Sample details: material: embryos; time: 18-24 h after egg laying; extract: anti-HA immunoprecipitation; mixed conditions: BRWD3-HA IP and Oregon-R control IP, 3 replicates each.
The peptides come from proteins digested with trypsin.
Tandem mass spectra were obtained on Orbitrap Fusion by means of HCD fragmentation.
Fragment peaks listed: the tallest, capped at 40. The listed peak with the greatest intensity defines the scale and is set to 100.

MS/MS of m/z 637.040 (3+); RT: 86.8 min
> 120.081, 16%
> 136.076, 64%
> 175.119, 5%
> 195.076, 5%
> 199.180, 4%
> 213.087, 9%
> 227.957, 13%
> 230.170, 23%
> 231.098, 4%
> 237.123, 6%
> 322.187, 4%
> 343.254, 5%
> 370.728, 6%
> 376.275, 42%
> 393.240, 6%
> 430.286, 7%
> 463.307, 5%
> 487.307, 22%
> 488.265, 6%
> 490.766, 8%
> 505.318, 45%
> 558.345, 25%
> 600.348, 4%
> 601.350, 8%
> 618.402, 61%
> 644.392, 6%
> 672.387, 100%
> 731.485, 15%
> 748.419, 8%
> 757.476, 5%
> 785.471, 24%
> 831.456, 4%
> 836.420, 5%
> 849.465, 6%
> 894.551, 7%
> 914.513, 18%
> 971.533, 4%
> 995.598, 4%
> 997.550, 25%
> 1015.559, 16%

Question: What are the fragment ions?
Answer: y1 +K[+229.1629] (376.275), y2 +E (505.318), y3 +L (618.402), y4 +L (731.485), y5 +Y (894.551), y6 +T (995.598), b1 +[+229.1629]-I (343.254), b2 +S (430.286), b3 +G (487.307), b4 +A (558.345), b5 +N (672.387), b6 +I (785.471), b7 +E (914.513), b8 +T (1015.559), b8-H2O (997.550), a5 (644.392), a6 (757.476), internal-ET-H2O (213.087), internal-ET (231.098), Imm-Y (136.076), tag ion (230.170)

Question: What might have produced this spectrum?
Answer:
1. [+229.1629]-ISGANIETYLLEK[+229.1629] [high, 99%]